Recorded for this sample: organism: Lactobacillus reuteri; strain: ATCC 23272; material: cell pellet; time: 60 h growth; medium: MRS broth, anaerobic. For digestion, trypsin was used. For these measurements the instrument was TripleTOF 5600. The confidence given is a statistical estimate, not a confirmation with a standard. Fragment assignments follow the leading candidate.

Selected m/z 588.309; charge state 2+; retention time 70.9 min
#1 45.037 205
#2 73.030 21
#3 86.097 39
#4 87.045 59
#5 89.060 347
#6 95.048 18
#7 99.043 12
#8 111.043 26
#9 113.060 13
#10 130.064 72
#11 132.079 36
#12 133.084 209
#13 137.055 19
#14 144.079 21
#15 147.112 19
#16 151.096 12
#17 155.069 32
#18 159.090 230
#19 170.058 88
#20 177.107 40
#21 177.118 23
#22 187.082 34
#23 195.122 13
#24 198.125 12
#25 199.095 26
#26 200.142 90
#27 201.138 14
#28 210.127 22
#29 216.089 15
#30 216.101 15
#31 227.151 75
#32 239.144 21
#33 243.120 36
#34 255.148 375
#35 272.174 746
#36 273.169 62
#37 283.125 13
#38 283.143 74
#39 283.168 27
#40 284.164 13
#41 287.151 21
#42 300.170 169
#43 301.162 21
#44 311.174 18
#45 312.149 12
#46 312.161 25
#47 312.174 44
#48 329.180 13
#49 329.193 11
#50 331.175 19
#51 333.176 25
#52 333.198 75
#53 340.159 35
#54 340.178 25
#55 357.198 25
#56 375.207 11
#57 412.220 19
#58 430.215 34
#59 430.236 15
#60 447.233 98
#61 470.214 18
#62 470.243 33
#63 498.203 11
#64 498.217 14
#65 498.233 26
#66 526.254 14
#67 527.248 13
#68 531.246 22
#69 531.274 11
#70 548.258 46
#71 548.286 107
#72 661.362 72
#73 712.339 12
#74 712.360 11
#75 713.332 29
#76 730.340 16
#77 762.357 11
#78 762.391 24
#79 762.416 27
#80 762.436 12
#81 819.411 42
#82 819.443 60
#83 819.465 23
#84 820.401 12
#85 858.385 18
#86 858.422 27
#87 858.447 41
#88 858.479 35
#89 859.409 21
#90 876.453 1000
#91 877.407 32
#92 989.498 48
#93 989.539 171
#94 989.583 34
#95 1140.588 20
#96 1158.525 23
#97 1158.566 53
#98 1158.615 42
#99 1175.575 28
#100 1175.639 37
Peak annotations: {"y8": 876.453, "a2": 272.174, "immonium W": 159.090, "y9": 989.539, "b2": 300.170, "y4": 548.286, "y3": 447.233, "y2": 333.198, "y5": 661.362, "y7": 819.443, "y8-H2O": 858.447, "immonium L/I": 86.097, "y3-NH3": 430.215, "y6": 762.416, "b3": 357.198, "y4-NH3": 531.246, "y8-NH3": 859.409, "y1": 147.112, "int(LTN-H2O)": 311.174, "int(TN)": 216.101, "int(LTN)": 329.180, "a3": 329.193}
First choice: WLGGTLTNWK
Estimated confidence: 99%
Other possibilities: none close
Modified residues: none; Theoretical neutral mass: 1174.6135 Da; Explained intensity: 48%; From protein: Small ribosomal subunit protein uS2 (rpsB, A5VJC5); Residues whose order the peaks leave open: none